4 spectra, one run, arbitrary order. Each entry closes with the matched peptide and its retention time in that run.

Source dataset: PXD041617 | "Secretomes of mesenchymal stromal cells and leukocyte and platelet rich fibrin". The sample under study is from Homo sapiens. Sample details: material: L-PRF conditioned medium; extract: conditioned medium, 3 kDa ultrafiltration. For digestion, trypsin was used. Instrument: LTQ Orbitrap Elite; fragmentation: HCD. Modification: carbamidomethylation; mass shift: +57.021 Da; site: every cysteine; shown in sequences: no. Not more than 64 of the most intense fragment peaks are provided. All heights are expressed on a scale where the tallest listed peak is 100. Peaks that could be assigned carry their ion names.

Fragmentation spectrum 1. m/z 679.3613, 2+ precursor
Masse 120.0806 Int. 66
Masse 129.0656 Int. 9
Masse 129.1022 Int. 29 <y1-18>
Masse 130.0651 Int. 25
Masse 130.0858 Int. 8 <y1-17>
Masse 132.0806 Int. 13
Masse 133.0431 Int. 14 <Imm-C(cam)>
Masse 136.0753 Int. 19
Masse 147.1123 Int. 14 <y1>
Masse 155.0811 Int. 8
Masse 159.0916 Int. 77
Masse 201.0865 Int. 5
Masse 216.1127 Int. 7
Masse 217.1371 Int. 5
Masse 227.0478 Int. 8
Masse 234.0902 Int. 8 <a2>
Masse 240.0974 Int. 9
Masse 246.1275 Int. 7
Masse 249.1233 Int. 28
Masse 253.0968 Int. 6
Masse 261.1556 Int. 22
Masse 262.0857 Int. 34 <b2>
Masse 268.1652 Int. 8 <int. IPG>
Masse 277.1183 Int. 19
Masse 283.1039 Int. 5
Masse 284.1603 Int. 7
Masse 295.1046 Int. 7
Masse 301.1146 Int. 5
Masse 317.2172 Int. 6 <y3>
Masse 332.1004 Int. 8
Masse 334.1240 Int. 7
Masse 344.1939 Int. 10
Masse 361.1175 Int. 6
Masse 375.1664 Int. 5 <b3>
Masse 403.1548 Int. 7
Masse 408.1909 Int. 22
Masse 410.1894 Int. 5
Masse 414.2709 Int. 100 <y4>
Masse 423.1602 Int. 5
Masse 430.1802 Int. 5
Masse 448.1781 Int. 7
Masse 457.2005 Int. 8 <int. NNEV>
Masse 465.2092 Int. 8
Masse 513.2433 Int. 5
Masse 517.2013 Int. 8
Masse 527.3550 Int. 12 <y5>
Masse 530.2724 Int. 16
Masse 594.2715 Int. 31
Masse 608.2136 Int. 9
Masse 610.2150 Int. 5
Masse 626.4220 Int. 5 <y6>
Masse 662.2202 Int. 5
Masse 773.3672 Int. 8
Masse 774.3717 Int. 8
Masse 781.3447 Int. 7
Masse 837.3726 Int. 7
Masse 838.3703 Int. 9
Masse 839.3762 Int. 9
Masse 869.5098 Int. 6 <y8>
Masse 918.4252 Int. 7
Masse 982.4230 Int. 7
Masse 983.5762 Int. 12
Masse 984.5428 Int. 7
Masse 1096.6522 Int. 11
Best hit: TCLNNEVIPGLK
Conf.: almost certain
Recorded at 72.2 min

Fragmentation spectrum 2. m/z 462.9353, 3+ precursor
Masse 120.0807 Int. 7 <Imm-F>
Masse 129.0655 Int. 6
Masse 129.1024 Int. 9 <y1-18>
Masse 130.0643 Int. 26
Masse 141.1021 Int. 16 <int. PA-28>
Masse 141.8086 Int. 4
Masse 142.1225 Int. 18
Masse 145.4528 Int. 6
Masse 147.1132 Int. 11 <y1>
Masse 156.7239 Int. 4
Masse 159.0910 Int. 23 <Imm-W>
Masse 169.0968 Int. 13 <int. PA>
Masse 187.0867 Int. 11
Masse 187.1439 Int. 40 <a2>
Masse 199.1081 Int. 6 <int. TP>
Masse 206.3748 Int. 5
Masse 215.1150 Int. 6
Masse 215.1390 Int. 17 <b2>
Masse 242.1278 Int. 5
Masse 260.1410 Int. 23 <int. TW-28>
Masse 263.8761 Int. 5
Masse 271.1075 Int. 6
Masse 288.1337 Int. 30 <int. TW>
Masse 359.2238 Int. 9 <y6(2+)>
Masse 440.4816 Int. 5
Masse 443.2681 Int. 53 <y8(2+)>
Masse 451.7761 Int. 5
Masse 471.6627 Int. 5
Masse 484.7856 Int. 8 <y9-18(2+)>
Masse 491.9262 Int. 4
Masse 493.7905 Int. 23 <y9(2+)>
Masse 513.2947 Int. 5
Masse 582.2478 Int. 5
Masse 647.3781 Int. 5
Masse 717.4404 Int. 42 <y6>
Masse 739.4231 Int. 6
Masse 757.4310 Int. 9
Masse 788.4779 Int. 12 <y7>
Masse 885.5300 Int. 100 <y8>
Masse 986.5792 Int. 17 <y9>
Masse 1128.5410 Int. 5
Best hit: ITWTPAPRIGFK
Conf.: almost certain
Recorded at 72.6 min

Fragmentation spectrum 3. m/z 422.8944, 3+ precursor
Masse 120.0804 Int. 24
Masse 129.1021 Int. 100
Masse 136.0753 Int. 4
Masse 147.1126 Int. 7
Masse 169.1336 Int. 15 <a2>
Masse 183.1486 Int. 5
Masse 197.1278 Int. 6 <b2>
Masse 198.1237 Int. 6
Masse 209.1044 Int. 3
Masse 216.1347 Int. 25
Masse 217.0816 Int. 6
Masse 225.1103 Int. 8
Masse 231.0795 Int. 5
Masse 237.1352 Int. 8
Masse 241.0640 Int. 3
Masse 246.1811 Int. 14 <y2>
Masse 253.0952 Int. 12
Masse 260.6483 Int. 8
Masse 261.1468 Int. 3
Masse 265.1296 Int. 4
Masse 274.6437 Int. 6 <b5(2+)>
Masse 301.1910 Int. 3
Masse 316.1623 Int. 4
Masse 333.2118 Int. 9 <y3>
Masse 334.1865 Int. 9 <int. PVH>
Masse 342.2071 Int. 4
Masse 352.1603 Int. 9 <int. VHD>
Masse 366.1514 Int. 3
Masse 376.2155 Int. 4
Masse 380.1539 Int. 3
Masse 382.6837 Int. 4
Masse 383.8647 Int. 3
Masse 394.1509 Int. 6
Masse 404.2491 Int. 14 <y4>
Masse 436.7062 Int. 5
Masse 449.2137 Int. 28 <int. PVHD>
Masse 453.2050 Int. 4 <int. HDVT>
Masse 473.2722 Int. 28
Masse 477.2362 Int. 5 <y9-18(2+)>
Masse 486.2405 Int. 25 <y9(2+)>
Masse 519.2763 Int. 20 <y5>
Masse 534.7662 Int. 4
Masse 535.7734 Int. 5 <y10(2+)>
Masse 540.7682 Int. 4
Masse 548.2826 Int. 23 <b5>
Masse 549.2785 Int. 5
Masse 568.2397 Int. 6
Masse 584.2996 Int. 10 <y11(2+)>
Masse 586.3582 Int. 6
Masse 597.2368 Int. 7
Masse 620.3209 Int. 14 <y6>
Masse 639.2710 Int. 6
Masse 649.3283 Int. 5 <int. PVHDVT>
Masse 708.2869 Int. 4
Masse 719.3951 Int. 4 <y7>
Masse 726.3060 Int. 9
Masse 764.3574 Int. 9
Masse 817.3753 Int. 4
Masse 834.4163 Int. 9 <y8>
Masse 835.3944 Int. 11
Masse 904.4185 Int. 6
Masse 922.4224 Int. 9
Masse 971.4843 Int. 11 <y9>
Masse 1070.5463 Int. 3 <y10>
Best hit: VPVHDVTDASKV
Conf.: almost certain
Recorded at 28.5 min

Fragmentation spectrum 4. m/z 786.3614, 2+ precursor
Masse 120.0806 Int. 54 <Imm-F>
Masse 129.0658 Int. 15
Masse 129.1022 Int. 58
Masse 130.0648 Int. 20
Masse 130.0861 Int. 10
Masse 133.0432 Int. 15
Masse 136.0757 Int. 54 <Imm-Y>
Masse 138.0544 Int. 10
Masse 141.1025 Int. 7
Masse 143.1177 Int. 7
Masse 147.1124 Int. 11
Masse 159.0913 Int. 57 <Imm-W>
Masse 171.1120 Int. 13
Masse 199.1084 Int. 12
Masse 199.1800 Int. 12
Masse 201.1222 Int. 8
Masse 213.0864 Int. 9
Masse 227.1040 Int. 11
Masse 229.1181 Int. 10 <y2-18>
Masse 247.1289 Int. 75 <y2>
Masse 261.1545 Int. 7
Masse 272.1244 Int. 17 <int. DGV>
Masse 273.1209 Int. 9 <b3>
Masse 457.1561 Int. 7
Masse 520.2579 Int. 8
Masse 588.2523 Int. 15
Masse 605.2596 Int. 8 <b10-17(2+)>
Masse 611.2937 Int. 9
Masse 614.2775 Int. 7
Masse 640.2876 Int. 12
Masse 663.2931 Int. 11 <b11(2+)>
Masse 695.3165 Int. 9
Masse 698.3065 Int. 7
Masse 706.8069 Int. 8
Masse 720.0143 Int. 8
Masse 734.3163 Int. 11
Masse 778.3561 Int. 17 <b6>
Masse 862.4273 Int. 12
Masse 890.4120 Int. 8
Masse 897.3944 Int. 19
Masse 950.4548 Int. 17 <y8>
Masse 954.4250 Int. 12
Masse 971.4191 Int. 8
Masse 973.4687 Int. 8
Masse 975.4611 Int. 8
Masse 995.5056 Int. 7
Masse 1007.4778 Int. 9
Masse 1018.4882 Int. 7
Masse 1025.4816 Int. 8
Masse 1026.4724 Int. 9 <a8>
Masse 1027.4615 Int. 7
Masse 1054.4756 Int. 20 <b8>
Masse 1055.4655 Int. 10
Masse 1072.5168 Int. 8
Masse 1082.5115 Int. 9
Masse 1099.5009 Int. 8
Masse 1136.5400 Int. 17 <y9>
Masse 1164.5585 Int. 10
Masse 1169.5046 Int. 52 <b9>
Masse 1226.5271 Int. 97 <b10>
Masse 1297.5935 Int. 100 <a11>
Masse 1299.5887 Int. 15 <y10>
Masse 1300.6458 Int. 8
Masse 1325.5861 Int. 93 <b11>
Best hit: GSQYWRFEDGVLD
Conf.: almost certain
Recorded at 102.5 min